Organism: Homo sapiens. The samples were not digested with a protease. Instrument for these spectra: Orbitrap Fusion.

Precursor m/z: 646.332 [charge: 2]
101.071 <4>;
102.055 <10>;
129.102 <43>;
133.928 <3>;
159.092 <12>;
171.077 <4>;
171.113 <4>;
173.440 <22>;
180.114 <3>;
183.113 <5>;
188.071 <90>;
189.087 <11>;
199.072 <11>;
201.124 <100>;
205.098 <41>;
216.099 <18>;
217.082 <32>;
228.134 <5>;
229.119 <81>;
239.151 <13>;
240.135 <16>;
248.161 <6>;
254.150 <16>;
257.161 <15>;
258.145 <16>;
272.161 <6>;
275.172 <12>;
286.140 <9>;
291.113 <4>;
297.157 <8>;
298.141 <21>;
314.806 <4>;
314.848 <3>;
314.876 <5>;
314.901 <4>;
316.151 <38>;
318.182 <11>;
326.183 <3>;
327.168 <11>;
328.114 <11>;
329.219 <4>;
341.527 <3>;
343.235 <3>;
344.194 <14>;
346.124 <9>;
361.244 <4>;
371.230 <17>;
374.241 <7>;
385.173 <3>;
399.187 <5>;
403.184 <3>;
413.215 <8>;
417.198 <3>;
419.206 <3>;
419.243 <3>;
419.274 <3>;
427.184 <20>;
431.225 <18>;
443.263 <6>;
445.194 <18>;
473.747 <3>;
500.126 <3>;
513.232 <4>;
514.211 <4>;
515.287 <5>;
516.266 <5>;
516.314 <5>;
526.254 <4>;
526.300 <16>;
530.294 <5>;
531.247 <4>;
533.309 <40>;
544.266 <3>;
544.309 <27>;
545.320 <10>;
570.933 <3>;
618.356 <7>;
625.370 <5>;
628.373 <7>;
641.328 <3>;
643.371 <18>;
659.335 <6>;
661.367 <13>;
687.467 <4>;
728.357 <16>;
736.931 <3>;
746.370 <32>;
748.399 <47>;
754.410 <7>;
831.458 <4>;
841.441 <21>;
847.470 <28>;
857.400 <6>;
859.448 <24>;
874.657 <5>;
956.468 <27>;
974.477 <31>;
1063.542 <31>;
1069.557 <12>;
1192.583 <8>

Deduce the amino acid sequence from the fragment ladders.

In neutral form, the 2+ precursor at m/z 646.332 has a mass of 1290.649 Da.

y ions in order from the C-terminus, measured from water plus a proton (19.018):
y1 205.098: +186.080 = W
y2 318.182: +113.084 = L/I
y4 533.309: +215.127 = a gap that could be K + S
y5 661.367: +128.058 = Q
y6 748.399: +87.032 = S
y7 847.470: +99.071 = V
y9 1063.542: +216.072 = a gap that could be D + T, or E + S
y10 1192.583: +129.041 = E
From the final y ion to the full peptide (MH+): 99.07 = V

For the b series, read from the N-terminus and start from a proton (1.007):
b2 229.119: +228.112 = a gap that could be D + L/I, or E + V, or M + P
b3 316.151: +87.032 = S
b4 445.194: +129.043 = E
b5 544.266: +99.072 = V
b? 974.477: +430.211 = a gap, left open
Taking water and the last b ion from MH+ leaves 299.17 = a gap that could be L/I + W

From these steps alone: VESEVSQ<gap 215.127>LW. Leu and Ile weigh the same, so both are written L.

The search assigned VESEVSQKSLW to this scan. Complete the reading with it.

The gap of 215.127 is KS, calculated 215.127.
Total: 1290.646 Da calculated, 1290.649 Da from the precursor.

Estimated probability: 99%
Fragment assignments:
y1	205.098
y2	318.182
y4	533.309
y5	661.367
y6	748.399
y7	847.470
y9	1063.542
y10	1192.583
b2	229.119
b3	316.151
b4	445.194
b5	544.266
b9	974.477
b3-H2O	298.141
b4-H2O	427.184
b5-H2O	526.254
b9-H2O	956.468
b10-H2O	1069.557
a2	201.124
a4	417.198
a5	516.266
ES-CO internal	189.087
ES-H2O internal	199.072
SQ internal	216.099
ES internal	217.082
QK internal	257.161
SQK-H2O internal	326.183
ESE-H2O internal	328.114
KSL internal	329.219
SQK internal	344.194
ESE internal	346.124
SEVS internal	403.184
SQKS internal	431.225
VSQK internal	443.263
immonium Q	101.071
immonium E	102.055
immonium W	159.092